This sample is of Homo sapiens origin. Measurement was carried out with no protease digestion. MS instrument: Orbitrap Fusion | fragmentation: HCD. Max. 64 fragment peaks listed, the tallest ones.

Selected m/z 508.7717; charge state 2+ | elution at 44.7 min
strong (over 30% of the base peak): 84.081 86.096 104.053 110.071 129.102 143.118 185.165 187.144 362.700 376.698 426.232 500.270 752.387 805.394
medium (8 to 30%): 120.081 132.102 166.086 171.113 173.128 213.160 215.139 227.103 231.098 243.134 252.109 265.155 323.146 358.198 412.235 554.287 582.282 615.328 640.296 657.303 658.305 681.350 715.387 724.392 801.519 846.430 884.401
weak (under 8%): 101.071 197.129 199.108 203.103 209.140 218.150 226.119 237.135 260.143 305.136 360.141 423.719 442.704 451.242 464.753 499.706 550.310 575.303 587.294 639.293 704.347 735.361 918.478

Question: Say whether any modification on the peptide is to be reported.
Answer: The answer is no.

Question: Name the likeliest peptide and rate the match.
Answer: GLMKANHVF
Est. probability: 0.99

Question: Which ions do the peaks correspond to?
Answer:
ion	m/z
imm. L/I	86.096
imm. H	110.071
b(7)	752.387
a(2)	143.118
imm. K-NH3	84.081
b(8)²⁺	426.232
b(7)²⁺	376.698
imm. M	104.053
y(6)²⁺	358.198
b(4)-H2O	412.235
b(6)	615.328
imm. F	120.081
b(2)	171.113
y(6)	715.387
internal ANH	323.146
y(7)	846.430
a(7)	724.392
internal NH	252.109
y(2)	265.155
y(1)	166.086
internal KANH	451.242
y(5)	587.294
internal MK	260.143
internal HV-CO	209.140
internal HV	237.135
b(7)-NH3	735.361
y(7)²⁺	423.719

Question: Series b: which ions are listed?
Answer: b2, b6, b7 and b8.

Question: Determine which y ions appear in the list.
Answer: y1, y2, y5, y6 and y7.

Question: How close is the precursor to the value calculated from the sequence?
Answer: That is an error of +1.5 ppm, since the calculated m/z is 508.7709.

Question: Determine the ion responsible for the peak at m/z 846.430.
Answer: The peak at m/z 846.430 comes from y(7), that is, the last 7 residues (MKANHVF), charge 1+.